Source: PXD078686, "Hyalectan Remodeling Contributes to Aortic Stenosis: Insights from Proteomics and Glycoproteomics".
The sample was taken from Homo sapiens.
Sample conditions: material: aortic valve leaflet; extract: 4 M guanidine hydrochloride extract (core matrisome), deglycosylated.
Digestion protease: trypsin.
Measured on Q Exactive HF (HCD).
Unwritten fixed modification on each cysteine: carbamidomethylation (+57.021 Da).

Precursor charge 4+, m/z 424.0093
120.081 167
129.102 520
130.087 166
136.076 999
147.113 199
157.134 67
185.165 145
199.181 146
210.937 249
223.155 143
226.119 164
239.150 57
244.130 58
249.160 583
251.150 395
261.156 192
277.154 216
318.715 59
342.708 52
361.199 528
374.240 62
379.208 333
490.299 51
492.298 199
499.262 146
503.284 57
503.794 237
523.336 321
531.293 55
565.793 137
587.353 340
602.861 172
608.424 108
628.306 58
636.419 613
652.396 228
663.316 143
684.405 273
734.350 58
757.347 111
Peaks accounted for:
147.113	y_1+ +K
490.299	y_4+ +SQK
587.353	y_5+ +P
684.405	y_6+ +P
342.708	y_6++
261.156	y_7+++ +P
602.861	y_11++
652.396	y_12++ +V
277.154	b_2+ +YL
129.102	y_1-H2O+
130.087	y_1-NH3+
249.160	a_2+
136.076	imm. Y
Shortlist:
* YLIVVRPAPPPSQKK (firm, 99%)
PTMs: none; Error: -0.3 ppm; Bond coverage: 8 of 14; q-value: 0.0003; Organism: Homo sapiens; Measured neutral mass: 1692.008 Da; Stretches of unproven order: Y1-L2, V5-A8, S12-K14